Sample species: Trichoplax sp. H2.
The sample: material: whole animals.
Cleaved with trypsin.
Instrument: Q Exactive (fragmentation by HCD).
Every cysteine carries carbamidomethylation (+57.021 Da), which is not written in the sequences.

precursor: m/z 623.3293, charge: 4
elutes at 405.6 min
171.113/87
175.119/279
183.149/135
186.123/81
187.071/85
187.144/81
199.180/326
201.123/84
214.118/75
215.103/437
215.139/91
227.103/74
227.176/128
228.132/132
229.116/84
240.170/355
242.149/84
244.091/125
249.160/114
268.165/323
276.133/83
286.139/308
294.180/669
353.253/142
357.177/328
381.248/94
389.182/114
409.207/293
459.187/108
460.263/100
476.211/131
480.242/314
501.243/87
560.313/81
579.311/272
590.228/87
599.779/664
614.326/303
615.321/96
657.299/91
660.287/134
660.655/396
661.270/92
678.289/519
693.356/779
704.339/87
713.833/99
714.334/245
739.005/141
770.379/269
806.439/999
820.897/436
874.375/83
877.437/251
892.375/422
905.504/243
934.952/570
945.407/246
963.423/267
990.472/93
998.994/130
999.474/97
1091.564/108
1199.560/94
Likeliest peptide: GPILLQDITLIDHMAHFDRER
Match confidence: confident
Chemical formula: C110H176N32O32S
Calculated monoisotopic mass: 2489.2849 Da
Precursor mass error: +1.3 ppm
Share of listed intensity explained: 30%
Observed mass: 2489.288 Da
Stretches of unproven order: G1-I3, H13-D18, R19-E20
Interpreted peaks: 175.119 -> y1 | 240.170 -> a3 | 268.165 -> b3 | 353.253 -> a4 | 357.177 -> internal-LQD | 381.248 -> b4 | 460.263 -> y3 | 599.779 -> y9++ | 657.299 -> y10++ | 704.339 -> y5-H2O | 713.833 -> y11++ | 770.379 -> y12++ | 820.897 -> y13++ | 877.437 -> y14++ | 934.952 -> y15++ | 990.472 -> y16-NH3++ | 998.994 -> y16++
Further peaks fit a co-eluting peptide: QFAEMAVDAVLNVADFK/3 at m/z 623.31, with 276.133 -> b2 | 294.180 -> y2 | 409.207 -> y3 | 476.211 -> b4 | 480.242 -> y4 | 579.311 -> y5 | 678.289 -> b6 | 693.356 -> y6 | 806.439 -> y7 | 905.504 -> y8 | 963.423 -> b9 | 1091.564 -> y10